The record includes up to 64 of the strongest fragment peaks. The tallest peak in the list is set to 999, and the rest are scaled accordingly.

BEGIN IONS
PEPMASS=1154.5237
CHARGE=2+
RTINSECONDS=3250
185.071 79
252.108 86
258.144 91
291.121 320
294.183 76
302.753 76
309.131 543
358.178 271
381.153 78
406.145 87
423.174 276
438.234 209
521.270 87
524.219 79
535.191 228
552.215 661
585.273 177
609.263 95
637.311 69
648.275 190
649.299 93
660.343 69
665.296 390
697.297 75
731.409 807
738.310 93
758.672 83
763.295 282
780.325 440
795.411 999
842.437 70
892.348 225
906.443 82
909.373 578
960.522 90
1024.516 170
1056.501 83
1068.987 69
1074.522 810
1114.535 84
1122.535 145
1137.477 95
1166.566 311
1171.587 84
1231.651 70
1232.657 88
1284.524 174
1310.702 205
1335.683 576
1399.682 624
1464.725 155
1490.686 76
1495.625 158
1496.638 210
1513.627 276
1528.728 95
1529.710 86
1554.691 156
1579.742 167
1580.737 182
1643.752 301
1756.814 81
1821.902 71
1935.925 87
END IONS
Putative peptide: NGHNEIDEPMFTQPLM(+15.99)YQK
Match probability: 99%
Mods: oxidation on M16 | Formula: C100H150N26O33S2 | Mass error: +1.2 ppm | Bond coverage: 12 of 18 | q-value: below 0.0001 | Source protein: 2-oxoglutarate dehydrogenase, mitochondrial (Ogdh1, A8JNU6) | Neutral mass: 2307.033 Da
Labelled peaks: 795.411 (y6), 731.409 (y6-CH4SO), 552.215 (b5), 1399.682 (y11), 909.373 (b8), 1335.683 (y11-CH4SO), 309.131 (b3), 780.325 (b7), 665.296 (b6), 291.121 (b3-H2O), 1643.752 (y13), 763.295 (b7-NH3), 423.174 (b4), 1513.627 (b13), 358.178 (int. PLM(+15.99)), 535.191 (b5-NH3), 892.348 (b8-NH3), 1496.638 (b13-NH3), 438.234 (y3), 648.275 (b6-NH3), 1580.737 (y13-CH4SO M+1), 585.273 (y4), 1284.524 (b11), 1024.516 (y8), 1579.742 (y13-CH4SO), 1495.625 (b13-H2O), 1464.725 (y12-CH4SO), 1137.477 (b10), 1528.728 (y12), 649.299 (int. PLM(+15.99)YQ), 258.144 (y2-NH3), 960.522 (y8-CH4SO), 521.270 (y4-CH4SO), 1935.925 (y16-CH4SO), 406.145 (b4-NH3), 252.108 (int. HN), 1171.587 (y9), 906.443 (y7-NH3), 1756.814 (y14), 524.219 (a5), 381.153 (int. HNE), 1068.987 (y17++), 637.311 (a6)

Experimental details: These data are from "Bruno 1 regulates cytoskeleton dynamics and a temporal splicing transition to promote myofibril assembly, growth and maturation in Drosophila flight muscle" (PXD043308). This one is from Drosophila melanogaster. Cleaved with trypsin. Spectra were recorded on Q Exactive HF using HCD fragmentation.